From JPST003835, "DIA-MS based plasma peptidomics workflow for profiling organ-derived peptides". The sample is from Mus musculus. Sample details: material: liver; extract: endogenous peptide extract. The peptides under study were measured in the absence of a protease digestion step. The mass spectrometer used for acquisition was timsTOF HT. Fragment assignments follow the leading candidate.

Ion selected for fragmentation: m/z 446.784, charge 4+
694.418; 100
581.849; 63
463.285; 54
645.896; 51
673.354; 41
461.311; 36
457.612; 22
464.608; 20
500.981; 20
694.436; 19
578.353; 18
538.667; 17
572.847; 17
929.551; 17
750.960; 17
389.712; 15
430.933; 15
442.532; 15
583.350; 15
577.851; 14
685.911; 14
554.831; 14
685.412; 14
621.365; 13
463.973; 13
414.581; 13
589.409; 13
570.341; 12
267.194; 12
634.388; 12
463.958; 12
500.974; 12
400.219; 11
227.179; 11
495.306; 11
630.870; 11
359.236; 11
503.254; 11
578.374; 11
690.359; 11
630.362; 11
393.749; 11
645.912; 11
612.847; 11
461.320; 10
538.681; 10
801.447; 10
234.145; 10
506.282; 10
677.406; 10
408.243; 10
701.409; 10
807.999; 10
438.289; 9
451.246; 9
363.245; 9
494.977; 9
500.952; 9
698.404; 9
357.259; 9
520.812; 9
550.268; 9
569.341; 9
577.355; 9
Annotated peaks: 234.15 y2 | 461.31 y4 | 589.41 y5 | 359.24 y6++ | 581.85 y10++ | 645.90 y11++ | 430.93 y11+++ | 694.42 y12++ | 463.29 y12+++ | 750.96 y13++ | 500.97 y13+++ | 538.67 y14+++ | 393.75 y7-H2O++ | 572.85 y10-H2O++ | 685.41 y12-H2O++ | 685.91 y12-NH3++ | 442.53 precursor-NH3++++ | 227.18 internal LL
Candidate peptides:
1) AVLLPKKTESQKVKSK, probability 99%
Calculated mass: 1783.0931 Da
Explained intensity: 45%
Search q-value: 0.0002
Organism: Mus musculus
Precursor neutral mass: 1783.107 Da
Residues whose order the peaks leave open: A1-V2, K7-S10, V13-K14, S15-K16